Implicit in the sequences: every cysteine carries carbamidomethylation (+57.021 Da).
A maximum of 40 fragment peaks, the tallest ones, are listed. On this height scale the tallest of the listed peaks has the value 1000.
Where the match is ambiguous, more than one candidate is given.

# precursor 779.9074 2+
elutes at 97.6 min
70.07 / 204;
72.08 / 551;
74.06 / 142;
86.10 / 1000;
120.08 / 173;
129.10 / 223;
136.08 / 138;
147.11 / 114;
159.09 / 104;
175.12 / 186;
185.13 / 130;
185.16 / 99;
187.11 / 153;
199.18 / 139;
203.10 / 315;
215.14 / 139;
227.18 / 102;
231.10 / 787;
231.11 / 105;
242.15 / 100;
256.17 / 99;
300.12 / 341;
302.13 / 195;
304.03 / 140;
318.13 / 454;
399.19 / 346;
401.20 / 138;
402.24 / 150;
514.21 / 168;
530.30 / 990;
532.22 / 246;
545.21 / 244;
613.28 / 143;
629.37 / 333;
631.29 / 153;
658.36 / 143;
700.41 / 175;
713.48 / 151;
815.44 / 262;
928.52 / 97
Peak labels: y1 at 175.12, y3 at 402.24, y5 at 530.30, y6 at 629.37, y7 at 700.41, y8 at 815.44, y9 at 928.52, b2 at 231.10, b3 at 318.13, b5 at 532.22, b6 at 631.29, b3-H2O at 300.12, b4-H2O at 399.19, b5-H2O at 514.21, b6-H2O at 613.28, a1 at 74.06, a2 at 203.10, SV internal at 187.11, SVD internal at 302.13, SVDV internal at 401.20, immonium V at 72.08, immonium L/I at 86.10
Proposed sequence: TESVDVLDAVGANIR
Match confidence: 99%
Not ruled out: n/a
Modifications: none
Calculated monoisotopic mass: 1557.7999 Da
Precursor mass error: +0.3 ppm
Matched intensity: 74%
Cleavages seen: 10 of 14
Protein match: NADH-ubiquinone oxidoreductase 78 kDa subunit, mitochondrial (CNAG_03629, J9VFK3)
Order not fixed by the main ion series: T1-E2, V4-D5, G11-A12, N13-I14

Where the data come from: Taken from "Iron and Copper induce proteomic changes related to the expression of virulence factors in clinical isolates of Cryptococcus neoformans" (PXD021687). Biological source: Cryptococcus neoformans VNI. Conditions of this sample: strain: clinical isolate 2807 (VNI); material: cytoplasmic protein extract of yeast cells; medium: minimal medium. Enzymatic digestion was performed using trypsin. The mass spectrometer was Q Exactive HF.